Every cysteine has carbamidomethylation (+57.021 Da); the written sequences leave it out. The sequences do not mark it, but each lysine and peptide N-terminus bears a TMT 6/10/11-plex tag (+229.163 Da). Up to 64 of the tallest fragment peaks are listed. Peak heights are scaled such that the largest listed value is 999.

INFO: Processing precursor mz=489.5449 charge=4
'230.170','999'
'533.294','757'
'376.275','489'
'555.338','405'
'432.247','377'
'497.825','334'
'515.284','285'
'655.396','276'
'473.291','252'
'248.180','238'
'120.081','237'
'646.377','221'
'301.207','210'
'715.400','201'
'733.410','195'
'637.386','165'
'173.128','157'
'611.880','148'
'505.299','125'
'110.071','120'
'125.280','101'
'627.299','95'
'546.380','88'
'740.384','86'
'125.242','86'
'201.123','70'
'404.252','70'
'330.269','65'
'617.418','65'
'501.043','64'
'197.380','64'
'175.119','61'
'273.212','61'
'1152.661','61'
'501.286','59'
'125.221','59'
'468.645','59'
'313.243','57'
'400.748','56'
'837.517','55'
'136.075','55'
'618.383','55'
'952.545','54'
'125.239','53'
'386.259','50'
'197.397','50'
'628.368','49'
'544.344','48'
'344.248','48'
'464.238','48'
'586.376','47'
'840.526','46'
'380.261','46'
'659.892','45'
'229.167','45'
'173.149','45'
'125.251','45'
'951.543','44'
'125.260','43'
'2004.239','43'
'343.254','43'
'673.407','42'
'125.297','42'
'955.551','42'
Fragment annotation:
- 120.081: imm F
- 173.128: internal LS-CO
- 201.123: internal LS
- 230.170: tag ion
- 273.212: a(1)
- 301.207: b(1)
- 376.275: y(1)
- 404.252: a(2)
- 432.247: b(2)
- 473.291: y(2)-NH3
- 497.825: y(4)^2+
- 505.299: a(3)
- 515.284: b(3)-H2O
- 533.294: b(3)
- 555.338: y(5)^2+
- 586.376: internal LDK
- 611.880: y(6)^2+
- 618.383: a(4)
- 628.368: b(4)-H2O
- 637.386: y(3)
- 646.377: b(4)
- 655.396: y(7)^2+
- 659.892: b(8)^2+
- 673.407: internal SLDK
- 715.400: b(5)-H2O
- 733.410: b(5)
Assignment: AMTLSLDKFNK - 0.99
PTMs: only the fixed ones
Precursor mass error: -1.3 ppm
Bond coverage: 9 of 10
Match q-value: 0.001
Observed mass: 1954.150 Da
Residues whose order the peaks leave open: F9-N10

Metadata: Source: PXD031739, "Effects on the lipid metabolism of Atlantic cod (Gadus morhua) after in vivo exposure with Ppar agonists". Species sampled: Gadus morhua. Conditions of this sample: material: liver. Digested with trypsin. Fragment spectra were generated by HCD and measured on Q Exactive.